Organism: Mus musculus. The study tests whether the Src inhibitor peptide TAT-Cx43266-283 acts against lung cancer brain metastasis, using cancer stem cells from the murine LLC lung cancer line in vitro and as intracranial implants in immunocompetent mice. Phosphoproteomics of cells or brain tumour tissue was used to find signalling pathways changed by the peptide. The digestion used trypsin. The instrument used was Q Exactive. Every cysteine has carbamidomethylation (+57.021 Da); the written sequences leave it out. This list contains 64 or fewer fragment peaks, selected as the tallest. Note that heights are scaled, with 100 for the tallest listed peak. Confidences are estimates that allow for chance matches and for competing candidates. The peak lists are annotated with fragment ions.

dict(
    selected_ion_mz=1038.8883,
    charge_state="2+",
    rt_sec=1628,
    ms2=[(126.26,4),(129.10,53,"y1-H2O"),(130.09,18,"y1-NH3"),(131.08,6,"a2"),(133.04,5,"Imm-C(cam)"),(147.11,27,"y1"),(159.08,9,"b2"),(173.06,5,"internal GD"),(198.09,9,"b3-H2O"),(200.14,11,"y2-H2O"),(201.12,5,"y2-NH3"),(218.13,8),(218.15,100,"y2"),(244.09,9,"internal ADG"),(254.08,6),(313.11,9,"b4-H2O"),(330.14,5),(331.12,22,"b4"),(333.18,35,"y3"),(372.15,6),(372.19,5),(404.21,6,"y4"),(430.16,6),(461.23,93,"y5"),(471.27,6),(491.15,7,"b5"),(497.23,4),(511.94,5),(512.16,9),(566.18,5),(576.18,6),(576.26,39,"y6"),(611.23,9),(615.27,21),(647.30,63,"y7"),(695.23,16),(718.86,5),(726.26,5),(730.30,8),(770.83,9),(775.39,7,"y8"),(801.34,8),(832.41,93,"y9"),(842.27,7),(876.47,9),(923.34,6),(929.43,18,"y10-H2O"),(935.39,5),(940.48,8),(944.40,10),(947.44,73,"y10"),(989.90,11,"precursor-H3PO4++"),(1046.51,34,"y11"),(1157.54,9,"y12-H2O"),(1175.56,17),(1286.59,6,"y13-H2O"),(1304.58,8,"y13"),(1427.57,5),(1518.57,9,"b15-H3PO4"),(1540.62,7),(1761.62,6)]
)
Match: GTGDCS[Phospho]DEEVDGKADGADAK [99%]
Modifications: phosphorylation on S6
Calculated monoisotopic mass: 2075.7627 Da
Bond coverage: 15 of 19
Taxon: Mus musculus